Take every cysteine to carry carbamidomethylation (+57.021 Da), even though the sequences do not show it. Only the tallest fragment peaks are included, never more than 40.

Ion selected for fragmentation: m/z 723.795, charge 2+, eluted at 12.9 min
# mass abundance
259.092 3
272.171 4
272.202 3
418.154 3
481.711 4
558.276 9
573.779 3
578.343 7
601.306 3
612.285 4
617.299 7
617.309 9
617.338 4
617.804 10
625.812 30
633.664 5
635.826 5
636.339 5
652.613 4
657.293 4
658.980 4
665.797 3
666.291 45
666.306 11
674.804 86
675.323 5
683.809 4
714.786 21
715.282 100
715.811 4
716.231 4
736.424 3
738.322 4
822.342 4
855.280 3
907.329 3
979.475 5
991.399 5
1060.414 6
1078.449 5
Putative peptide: QERQS(ph)LGES(ph)PR (0.90)
Molecular formula: C51H89N19O26P2; Calculated mass: 1445.5701 Da; Bonds covered: 3 of 10; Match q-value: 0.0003; Organism: Homo sapiens; Observed mass: 1445.575 Da
Annotated peaks:
m/z 272.171: y2+
m/z 674.804: p-H3PO4++
m/z 714.786: p-H2O++
m/z 715.282: p-NH3++
m/z 738.322: y6+
m/z 822.342: b6+
m/z 991.399: b8-NH3+

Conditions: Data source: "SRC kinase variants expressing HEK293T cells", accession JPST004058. Sampled organism(s): Homo sapiens. Digestion: trypsin.